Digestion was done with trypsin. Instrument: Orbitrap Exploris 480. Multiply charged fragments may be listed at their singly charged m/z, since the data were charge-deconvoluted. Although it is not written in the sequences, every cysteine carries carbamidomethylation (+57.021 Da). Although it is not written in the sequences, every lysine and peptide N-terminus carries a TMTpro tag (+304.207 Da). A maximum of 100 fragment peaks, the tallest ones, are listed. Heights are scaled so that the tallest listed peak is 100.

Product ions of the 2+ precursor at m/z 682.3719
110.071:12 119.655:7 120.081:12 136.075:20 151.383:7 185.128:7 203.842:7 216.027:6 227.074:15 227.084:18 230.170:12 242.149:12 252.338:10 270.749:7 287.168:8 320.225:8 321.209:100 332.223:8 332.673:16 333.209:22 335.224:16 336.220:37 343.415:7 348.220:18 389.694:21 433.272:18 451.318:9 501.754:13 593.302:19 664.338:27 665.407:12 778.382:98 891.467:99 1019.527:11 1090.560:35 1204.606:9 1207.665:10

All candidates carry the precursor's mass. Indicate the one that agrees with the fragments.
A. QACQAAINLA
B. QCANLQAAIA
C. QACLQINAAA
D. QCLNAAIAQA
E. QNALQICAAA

The answer is B.

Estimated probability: 99%
Peaks accounted for:
ion	m/z
y2-H2O	185.128
b1	433.272
b2	593.302
b3	664.338
b4	778.382
b5	891.467
b6	1019.527
b7	1090.560